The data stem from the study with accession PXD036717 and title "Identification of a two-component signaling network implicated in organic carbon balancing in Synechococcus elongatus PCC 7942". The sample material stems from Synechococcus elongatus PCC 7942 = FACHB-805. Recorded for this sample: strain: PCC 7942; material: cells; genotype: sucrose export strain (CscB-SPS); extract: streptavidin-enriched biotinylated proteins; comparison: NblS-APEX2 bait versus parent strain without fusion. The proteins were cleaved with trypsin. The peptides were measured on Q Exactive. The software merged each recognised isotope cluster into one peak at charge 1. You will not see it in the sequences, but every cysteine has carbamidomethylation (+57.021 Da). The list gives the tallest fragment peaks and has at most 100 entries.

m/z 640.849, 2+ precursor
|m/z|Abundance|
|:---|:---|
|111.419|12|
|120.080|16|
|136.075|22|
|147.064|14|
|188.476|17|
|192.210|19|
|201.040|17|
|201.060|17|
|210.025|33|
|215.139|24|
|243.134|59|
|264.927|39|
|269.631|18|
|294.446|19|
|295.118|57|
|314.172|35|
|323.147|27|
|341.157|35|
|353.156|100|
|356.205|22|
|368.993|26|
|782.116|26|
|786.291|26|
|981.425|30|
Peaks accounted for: b2 +LE at 243.134; b3 +A at 314.172; a2 at 215.139
Best candidate: LEALVELHASQA
Confidence: 0.60
Neutral mass: 1279.683 Da